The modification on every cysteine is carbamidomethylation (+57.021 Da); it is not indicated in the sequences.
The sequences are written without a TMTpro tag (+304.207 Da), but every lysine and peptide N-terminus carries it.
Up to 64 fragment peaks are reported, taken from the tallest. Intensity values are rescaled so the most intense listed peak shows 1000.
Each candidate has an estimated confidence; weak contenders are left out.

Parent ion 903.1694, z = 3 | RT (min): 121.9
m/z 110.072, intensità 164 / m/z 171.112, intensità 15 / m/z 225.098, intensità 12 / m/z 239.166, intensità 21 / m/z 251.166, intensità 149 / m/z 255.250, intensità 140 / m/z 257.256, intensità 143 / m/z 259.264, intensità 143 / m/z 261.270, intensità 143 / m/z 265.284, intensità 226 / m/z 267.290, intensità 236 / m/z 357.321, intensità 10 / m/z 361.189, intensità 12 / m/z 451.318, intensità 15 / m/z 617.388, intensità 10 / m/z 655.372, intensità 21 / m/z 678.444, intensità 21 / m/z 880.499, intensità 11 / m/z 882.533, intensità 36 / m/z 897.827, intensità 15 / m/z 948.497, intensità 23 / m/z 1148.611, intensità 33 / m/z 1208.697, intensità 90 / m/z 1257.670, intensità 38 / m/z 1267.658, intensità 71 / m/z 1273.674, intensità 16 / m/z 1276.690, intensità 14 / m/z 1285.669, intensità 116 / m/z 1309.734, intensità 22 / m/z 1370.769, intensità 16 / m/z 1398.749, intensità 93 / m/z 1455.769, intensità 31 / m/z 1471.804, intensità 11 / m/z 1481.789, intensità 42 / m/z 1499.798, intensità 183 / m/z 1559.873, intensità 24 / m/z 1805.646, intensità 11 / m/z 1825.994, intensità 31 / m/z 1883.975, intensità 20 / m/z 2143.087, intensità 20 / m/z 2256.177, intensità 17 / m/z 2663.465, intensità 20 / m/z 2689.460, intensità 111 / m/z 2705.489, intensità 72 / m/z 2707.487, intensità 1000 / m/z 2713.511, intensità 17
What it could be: {"QLASEDISHITPTQGFNIK": 0.99}
Formula: C108[13C]14H197N27[15N]4O37
Precursor error: +1.0 ppm
Explained intensity: 55%
Cleavages seen: 9 of 18
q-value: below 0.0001
Neutral mass: 2706.486 Da
Residues the ladder does not order: Q1-A3, S4-D6, I7-S8, P12-Q14, G15-F16, N17-I18
Peaks accounted for: 110.072 Imm-H | 451.318 y1 | 617.388 b3 | 655.372 y9^2+ | 678.444 y3 | 880.499 y13^2+ | 882.533 y5 | 948.497 b6 | 1148.611 b8 | 1208.697 y8 | 1257.670 a9 | 1267.658 b9-18 | 1285.669 b9 | 1309.734 y9 | 1398.749 b10 | 1471.804 a11 | 1481.789 b11-18 | 1499.798 b11 | 1559.873 y11 | 2707.487 precursor

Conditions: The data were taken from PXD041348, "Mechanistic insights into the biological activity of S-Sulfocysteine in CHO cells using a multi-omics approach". Species sampled: Cricetulus griseus. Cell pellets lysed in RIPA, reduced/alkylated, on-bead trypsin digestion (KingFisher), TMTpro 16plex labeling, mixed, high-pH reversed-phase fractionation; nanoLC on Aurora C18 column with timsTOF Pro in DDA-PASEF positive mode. Sample details: run type: fraction series; strain: CHO-K1 GS; material: cells; extract: tryptic peptides, high pH reversed-phase fraction; fraction: fraction 3. The digest was prepared with trypsin. The experiment used timsTOF Pro as its mass spectrometer.